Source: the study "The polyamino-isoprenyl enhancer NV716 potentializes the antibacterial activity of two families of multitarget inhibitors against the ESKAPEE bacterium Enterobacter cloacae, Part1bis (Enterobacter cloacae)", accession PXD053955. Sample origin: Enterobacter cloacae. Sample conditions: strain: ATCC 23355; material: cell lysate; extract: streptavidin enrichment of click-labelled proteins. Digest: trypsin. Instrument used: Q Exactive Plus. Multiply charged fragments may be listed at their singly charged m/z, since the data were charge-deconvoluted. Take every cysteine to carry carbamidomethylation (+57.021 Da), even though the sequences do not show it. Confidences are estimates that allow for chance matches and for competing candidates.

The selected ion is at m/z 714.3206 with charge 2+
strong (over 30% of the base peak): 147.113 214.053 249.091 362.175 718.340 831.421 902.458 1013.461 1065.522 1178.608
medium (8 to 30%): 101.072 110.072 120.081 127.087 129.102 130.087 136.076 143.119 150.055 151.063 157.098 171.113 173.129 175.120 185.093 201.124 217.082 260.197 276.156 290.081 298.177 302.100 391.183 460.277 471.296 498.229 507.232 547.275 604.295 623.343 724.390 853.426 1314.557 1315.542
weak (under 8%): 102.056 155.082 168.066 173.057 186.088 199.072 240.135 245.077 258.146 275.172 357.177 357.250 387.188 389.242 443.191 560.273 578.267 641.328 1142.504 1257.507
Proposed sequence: LGN(+0.98)ECETYAELK
Estimated confidence: confident, 99%
Formula: C60H94N14O24S | Calculated mass: 1426.6286 Da | Precursor error: -1.4 ppm | Matched intensity: 30% | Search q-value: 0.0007 | Neutral mass: 1426.627 Da | Residues the ladder does not order: none
What each peak is: y1 (147.113); y2 (260.197); y3 (389.242); y4 (460.277); y5 (623.343); y6 (724.390); y7 (853.426); y8 (1013.461); y8^2 (507.232); y9 (1142.504); y11 (1314.557); b2 (171.113); y1-H2O (129.102); y1-NH3 (130.087); y8-H2O^2 (498.229); a2 (143.119); a3 (258.146); GN(+0.98)E internal (302.100); imm E (102.056); imm Y (136.076)